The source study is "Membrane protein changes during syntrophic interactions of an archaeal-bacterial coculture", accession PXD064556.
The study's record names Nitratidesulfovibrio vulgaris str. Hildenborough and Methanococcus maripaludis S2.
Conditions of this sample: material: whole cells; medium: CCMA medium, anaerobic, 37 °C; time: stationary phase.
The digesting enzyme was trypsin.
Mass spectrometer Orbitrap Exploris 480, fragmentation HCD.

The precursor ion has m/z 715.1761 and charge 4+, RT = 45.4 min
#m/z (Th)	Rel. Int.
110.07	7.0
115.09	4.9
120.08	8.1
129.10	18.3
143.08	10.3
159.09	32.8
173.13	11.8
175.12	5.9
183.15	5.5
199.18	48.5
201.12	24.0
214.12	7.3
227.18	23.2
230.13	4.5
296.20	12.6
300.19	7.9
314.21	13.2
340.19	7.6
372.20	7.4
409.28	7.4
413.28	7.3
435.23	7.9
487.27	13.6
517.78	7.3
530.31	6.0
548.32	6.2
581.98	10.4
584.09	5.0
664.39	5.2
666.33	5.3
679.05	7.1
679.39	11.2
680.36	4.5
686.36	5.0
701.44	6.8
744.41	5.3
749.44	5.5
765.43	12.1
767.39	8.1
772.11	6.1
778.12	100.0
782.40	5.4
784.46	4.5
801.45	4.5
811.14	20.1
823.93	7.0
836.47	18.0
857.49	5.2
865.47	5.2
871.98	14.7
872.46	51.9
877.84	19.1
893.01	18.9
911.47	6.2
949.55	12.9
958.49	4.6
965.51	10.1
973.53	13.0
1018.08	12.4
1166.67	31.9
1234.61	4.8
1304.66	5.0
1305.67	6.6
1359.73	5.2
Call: LLSLVPSIHIALLKADSIHATFASALR - 0.99
Formula: C132H221N35O35 | Calculated mass: 2856.6589 Da | Bonds covered: 15 of 26 | From protein: LUD domain-containing protein (DVU_1781, Q72B57) | Protein's organism: Nitratidesulfovibrio vulgaris | Observed mass: 2856.675 Da
What each peak is: y1 +R = 175.12, y6 = 664.39, y7 +T = 765.43, y8 +A = 836.47, y9 +H = 973.53, y9++ = 487.27, y13++ = 680.36, y14++ +K = 744.41, y16++ +LL = 857.49, y17++ +A = 893.01, y18++ +I = 949.55, y19++ +H = 1018.08, y19+++ = 679.05, y22++ +PSI = 1166.67, y22+++ = 778.12, y23+++ +V = 811.14, y25+++ +SL = 877.84, b2 +LL = 227.18, b3 +S = 314.21, b3-H2O = 296.20, b4-H2O = 409.28, a2 = 199.18, internal LS-CO = 173.13, internal LS = 201.12, internal SLV = 300.19, internal LSLV = 413.28, internal PSIHI = 548.32, immonium H = 110.07, immonium F = 120.08, y19+++ iso1 = 679.39